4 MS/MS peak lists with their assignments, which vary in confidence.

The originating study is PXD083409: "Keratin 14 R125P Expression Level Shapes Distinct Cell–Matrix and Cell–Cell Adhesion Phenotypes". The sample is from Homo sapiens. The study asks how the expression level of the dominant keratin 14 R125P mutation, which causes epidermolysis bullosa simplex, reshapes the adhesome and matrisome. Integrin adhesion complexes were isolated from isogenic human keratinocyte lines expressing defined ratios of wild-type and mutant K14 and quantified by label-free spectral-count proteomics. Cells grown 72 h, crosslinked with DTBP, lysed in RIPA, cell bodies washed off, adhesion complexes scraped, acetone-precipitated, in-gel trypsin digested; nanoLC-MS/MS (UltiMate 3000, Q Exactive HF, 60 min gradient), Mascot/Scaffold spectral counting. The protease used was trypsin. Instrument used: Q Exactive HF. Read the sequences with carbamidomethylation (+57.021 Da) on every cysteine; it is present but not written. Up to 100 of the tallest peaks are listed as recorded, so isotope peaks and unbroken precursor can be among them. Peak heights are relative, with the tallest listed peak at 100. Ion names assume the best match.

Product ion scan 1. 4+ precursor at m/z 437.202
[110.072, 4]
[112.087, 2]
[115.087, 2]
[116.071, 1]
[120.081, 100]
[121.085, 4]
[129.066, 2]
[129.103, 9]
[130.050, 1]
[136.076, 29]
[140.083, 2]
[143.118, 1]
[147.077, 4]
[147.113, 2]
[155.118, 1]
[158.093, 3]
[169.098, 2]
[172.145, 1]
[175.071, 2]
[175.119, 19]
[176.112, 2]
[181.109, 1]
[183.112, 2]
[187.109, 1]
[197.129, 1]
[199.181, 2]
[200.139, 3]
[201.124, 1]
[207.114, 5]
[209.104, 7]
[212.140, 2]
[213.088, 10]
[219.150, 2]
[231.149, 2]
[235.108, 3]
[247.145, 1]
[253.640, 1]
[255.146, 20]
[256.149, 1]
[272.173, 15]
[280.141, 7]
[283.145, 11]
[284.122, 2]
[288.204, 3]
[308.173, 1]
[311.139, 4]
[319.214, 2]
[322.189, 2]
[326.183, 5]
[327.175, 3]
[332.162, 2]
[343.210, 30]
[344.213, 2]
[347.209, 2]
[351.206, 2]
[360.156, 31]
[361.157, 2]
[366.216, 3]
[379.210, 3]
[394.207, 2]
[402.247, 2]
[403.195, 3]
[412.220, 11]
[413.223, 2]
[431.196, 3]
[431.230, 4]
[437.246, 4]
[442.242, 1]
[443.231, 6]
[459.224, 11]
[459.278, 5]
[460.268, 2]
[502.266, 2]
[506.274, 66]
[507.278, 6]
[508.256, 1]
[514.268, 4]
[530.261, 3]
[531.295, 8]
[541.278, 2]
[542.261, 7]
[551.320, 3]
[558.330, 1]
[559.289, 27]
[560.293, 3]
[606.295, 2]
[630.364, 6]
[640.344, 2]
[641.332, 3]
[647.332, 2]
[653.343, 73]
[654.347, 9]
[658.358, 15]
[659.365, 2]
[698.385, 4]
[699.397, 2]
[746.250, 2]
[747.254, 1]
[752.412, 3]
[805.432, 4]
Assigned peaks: none made
Possible identities: no peptide assigned
Observed mass: 1744.779 Da

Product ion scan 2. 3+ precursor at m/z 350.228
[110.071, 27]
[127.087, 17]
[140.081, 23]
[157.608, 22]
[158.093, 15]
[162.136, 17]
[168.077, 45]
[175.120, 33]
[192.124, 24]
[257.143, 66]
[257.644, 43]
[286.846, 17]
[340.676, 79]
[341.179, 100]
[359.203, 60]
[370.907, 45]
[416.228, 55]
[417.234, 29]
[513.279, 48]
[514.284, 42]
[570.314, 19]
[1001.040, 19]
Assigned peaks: none made
Possible identities: not identified
Observed mass: 1047.662 Da

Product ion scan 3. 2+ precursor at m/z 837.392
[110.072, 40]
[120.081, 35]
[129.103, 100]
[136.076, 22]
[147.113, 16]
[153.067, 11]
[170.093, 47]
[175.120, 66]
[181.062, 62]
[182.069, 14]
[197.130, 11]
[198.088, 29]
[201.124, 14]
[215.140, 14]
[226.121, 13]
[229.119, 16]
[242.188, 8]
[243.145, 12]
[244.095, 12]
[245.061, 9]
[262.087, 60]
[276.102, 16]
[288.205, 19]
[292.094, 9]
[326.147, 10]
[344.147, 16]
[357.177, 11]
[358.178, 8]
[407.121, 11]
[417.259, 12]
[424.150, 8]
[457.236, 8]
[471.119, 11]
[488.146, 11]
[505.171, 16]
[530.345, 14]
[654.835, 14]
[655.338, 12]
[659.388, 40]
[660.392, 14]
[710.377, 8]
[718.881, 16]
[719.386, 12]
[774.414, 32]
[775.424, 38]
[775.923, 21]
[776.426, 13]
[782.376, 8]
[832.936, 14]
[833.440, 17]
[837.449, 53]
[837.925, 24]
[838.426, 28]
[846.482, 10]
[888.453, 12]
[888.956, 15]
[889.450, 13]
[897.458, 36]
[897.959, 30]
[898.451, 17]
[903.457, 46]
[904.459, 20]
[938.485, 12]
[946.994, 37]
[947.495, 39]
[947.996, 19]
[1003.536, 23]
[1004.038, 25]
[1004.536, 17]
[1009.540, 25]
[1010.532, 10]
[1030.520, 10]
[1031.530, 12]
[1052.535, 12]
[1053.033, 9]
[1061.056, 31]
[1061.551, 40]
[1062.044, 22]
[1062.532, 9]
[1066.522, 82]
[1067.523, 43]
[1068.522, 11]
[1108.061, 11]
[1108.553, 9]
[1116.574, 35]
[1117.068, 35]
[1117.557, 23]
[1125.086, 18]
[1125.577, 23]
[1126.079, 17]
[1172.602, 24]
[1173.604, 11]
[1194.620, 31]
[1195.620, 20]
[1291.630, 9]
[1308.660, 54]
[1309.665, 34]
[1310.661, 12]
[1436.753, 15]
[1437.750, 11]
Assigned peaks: none made
Possible identities: unidentified
Observed mass: 1672.769 Da

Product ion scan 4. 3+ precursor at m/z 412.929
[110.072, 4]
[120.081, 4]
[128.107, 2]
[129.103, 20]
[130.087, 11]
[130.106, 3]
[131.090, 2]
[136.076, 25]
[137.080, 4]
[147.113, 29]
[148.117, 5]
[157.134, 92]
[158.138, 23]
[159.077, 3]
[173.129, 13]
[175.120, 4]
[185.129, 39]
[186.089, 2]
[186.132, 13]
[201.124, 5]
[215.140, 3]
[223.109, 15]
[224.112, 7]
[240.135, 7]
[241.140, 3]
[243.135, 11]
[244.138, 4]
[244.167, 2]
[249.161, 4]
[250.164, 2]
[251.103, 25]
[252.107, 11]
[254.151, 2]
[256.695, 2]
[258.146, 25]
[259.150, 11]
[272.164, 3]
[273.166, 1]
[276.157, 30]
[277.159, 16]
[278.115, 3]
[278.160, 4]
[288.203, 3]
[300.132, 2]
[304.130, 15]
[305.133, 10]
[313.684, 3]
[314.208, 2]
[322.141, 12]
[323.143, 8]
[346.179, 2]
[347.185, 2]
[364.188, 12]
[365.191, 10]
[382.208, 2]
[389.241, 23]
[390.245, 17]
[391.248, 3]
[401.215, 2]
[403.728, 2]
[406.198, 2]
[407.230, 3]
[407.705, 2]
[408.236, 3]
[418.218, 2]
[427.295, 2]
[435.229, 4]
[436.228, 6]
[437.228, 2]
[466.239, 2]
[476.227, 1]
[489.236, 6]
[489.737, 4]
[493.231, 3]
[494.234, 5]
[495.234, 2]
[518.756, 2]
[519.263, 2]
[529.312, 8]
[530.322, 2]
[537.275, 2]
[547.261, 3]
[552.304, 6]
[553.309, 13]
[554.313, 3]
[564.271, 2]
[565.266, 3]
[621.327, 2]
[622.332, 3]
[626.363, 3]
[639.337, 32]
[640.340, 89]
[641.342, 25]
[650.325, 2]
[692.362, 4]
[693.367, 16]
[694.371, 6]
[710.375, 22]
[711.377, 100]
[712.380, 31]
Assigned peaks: none made
Possible identities: no peptide assigned
Observed mass: 1235.765 Da